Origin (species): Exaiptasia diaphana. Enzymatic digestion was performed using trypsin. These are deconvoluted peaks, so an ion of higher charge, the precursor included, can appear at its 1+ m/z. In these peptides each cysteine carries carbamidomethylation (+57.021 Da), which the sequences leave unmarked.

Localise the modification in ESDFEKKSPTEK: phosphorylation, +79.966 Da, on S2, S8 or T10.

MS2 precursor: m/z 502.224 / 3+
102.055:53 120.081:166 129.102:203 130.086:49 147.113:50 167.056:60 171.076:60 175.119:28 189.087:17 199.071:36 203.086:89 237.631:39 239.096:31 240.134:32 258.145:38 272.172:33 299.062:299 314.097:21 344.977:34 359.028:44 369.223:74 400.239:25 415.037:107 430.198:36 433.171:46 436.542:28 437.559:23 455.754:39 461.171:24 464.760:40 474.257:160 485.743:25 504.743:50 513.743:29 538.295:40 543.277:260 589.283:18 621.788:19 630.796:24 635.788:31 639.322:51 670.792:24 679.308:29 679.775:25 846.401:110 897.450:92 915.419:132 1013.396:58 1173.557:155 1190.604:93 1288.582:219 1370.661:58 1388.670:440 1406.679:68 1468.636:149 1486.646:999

y4++ at 237.631 and y4 at 474.257: consistent with S8, not with T10. Ion evidence (y7 at 897.450, y9 at 1173.557 and y10 at 1288.582) fits S8, not S2. The location is S8: ESDFEKKS[+79.9663]PTEK.

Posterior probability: 0.99
Explained peaks: a1 at 102.055, immonium F at 120.081, y1-H2O at 129.102, y1-NH3 at 130.086, y1 at 147.113, a2 at 189.087, b2-H2O at 199.071, y4++ at 237.631, y2-H2O at 258.145, b3-H2O at 314.097, y7-H3PO4++ at 400.239, y10+++ at 430.198, b4-H2O at 461.171, y8-H3PO4++ at 464.760, y4 at 474.257, y8-H2O++ at 504.743, y8++ at 513.743, y9-H3PO4++ at 538.295, y5-H3PO4 at 543.277, b11-H3PO4++ at 630.796, y10-H2O++ at 635.788, y11-H3PO4++ at 639.322, y11-H2O++ at 679.308, b11++ at 679.775, b7-H2O at 846.401, y7 at 897.450, b8-H2O at 1013.396, y9 at 1173.557, y10-H3PO4 at 1190.604, y10 at 1288.582